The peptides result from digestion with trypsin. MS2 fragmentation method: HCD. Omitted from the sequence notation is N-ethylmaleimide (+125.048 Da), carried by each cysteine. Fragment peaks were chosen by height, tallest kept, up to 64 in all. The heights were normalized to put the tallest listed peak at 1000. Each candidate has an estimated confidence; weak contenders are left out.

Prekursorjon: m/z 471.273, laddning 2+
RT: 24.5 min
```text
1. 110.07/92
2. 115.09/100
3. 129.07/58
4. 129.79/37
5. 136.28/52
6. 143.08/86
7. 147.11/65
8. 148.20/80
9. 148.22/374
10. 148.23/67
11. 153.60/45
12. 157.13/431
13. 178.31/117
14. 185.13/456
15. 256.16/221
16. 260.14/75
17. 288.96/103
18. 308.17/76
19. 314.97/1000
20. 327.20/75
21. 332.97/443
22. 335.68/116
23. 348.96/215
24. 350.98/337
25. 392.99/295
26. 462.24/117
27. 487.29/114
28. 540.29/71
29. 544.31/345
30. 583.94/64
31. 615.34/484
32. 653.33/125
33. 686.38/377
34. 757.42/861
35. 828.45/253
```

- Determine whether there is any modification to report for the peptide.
  None to report.

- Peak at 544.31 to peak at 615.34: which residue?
  Peak-to-peak difference 71.03; matches alanine (A), residue mass 71.04.

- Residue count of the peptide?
  Residues: 11.

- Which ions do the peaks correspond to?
  147.11 is y1 +K; 487.29 is y5; 544.31 is y6 +G; 615.34 is y7 +A; 308.17 is y7++; 686.38 is y8 +A; 757.42 is y9 +A; 828.45 is y10 +A; 185.13 is b2 +LA; 256.16 is b3 +A; 327.20 is b4 +A; 157.13 is a2; 115.09 is int(AA-CO); 129.07 is int(AG); 143.08 is int(AA)

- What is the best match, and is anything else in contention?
    LAAAAGPSGVK | 99%

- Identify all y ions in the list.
  y1, y5, y6, y7, y8, y9 and y10.